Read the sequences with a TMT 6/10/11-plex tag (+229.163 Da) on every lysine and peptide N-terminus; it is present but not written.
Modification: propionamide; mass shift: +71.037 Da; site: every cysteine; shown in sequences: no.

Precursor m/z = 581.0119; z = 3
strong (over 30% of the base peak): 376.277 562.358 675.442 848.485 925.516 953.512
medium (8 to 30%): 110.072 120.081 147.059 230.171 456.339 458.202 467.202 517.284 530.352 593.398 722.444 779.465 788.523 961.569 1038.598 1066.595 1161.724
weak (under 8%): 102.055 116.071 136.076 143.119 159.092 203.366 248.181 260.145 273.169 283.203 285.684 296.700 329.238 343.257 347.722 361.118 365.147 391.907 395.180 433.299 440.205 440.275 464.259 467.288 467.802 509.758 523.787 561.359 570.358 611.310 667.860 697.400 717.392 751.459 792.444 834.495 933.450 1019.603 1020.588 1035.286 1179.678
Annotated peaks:
y1 +K	376.277
y2 +W	562.358
y3 +L	675.442
y4 +L	788.523
y6 +GC	1019.603
b1 +L	343.257
b2 +I	456.339
b3 +H	593.398
b4 +E	722.444
b5 +G	779.465
b6 +C	953.512
b7 +L	1066.595
b8 +L	1179.678
y2-NH3^2+	273.169
a6	925.516
a7	1038.598
internal EGC	361.118
Imm-E	102.055
Imm-H	110.072
Imm-W	159.092
cleaved tag	230.171
Proposed sequence: LIHEGCLLWK
Match confidence: 0.99
Modifications: only the fixed ones
Molecular formula: C76[13C]8H135N17[15N]2O18S
Explained intensity: 65%
Backbone bonds with an ion: 9 of 9
Measured neutral mass: 1740.014 Da
Order not shown by the fragments: none

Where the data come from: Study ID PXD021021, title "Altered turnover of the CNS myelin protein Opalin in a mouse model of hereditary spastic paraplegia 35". In terms of species, the sample is from Mus musculus. Myelin purified from brain by sucrose gradient; acetone precipitation, DTT reduction, acrylamide alkylation, trypsin digestion, TMTsixplex labelling, OFFGEL fractionation (12 fractions), StageTip desalting; Easy-nLC C18 60 min gradient, Orbitrap Velos HCD top10. Conditions of this sample: material: brain myelin; mixed conditions: wild type and FA2H knockout at 6, 13 and 17 months. Protein cleavage by trypsin. Instrument | LTQ Orbitrap Velos. The peak lists were processed by MaxQuant, which moves fragments of known charge to their 1+ m/z.